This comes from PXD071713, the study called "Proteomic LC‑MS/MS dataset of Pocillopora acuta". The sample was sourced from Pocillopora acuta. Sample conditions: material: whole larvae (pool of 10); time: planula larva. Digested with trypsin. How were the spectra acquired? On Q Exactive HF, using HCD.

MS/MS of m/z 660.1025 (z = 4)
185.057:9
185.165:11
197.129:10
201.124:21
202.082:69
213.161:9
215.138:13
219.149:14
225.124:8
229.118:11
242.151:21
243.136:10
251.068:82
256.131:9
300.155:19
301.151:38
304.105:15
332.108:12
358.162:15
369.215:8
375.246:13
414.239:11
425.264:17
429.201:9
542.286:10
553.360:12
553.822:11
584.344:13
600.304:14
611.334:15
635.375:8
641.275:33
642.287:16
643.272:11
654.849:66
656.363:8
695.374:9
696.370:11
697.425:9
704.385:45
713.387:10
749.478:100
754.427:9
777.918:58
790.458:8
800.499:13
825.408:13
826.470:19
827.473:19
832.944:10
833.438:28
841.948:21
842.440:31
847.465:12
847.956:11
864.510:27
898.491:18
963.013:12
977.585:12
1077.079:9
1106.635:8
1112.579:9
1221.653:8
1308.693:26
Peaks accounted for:
y(3)	425.264
y(4)	553.360
y(6)	749.478
y(6)^2+	375.246
y(7)	864.510
y(8)	977.585
y(9)	1106.635
y(9)^2+	553.822
y(10)	1221.653
y(10)^2+	611.334
y(11)	1308.693
y(11)^2+	654.849
y(12)^2+	704.385
y(13)^2+	777.918
y(14)^2+	841.948
y(15)^2+	898.491
y(16)^2+	963.013
y(18)^2+	1077.079
y(19)^2+	1112.579
b(2)	202.082
b(3)	301.151
b(4)	414.239
b(6)	600.304
b(7)	713.387
b(8)	842.440
y(14)-H2O^2+	832.944
y(14)-NH3^2+	833.438
b(2)-NH3	185.057
b(7)-H2O	695.374
b(7)-NH3	696.370
b(8)-NH3	825.408
int. VL-CO	185.165
int. PV	197.129
int. DI-CO	201.124
int. VL	213.161
int. IE-CO	215.138
int. IE-H2O	225.124
int. DI	229.118
int. LQ	242.151
int. IE	243.136
int. LAD	300.155
int. SDE	332.108
int. DIE	358.162
int. ADIE	429.201
Peptide call: SNVLADIELQFVSDELDPVKHLR (99%)
Formula: C117H189N31O38 | Calculated mass: 2636.3810 Da | Precursor mass error: -0.0 ppm | Matched intensity: 74% | Cleavages seen: 18 of 22 | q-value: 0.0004 | Precursor neutral mass: 2636.381 Da | Order not shown by the fragments: S1-N2, P18-V19, H21-R23